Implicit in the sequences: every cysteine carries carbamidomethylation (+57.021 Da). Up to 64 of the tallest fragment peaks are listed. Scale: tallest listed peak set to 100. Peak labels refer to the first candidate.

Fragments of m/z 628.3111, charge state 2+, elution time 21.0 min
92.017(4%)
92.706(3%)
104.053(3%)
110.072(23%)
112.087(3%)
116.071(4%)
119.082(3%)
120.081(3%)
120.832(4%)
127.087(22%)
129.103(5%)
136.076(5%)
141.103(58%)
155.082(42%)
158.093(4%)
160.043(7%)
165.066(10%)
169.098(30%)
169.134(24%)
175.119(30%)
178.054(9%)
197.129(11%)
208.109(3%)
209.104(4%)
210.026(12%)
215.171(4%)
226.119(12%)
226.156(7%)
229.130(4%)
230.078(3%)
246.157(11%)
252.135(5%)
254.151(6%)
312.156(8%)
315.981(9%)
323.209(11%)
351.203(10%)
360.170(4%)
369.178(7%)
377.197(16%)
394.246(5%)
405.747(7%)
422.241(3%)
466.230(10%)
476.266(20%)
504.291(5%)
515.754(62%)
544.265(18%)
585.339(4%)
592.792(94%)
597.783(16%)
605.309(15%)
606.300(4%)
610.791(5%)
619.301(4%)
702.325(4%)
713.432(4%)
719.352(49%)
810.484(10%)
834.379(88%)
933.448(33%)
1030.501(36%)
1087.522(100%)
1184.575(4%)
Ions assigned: y1 (175.119); y2 (246.157); y3 (377.197); y4 (476.266); y5 (605.309); y6 (719.352); y7 (834.379); y8 (933.448); y9 (1030.501); y9(2+) (515.754); y10 (1087.522); y10(2+) (544.265); y11 (1184.575); y11(2+) (592.792); b2 (169.098); b3 (226.119); b5 (422.241); y1-NH3 (158.093); y2-NH3 (229.130); y3-NH3 (360.170); y6-NH3 (702.325); b3-H2O (208.109); a2 (141.103); a5 (394.246); parent-H2O(2+) (619.301); internal-PG-CO (127.087); internal-PG (155.082); internal-PV-CO (169.134); internal-PV (197.129); internal-DN (230.078); internal-PGP (252.135); internal-GPV (254.151); internal-PVD (312.156); internal-PGPV (351.203); internal-GPVD (369.178); internal-PGPVD (466.230); M immonium (104.053); R-NH3 immonium (112.087)
Best match: APGPVDNEVMAR (prob. 0.99)
PTMs: none
Chemical formula: C52H86N16O18S
Theoretical neutral mass: 1254.6027 Da
Mass error: +4.0 ppm
Matched intensity: 83%
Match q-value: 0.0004
Source protein: Pyruvate carboxylase, subunit B (pycB, A0A0S4KV09)
Location: 417-428
Protein's organism: Candidatus Nitrospira
Order taken from the database: none

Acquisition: The specimen is from Candidatus Nitrospira inopinata. Proteolytic enzyme: trypsin. Instrument and fragmentation method: Q Exactive HF, HCD.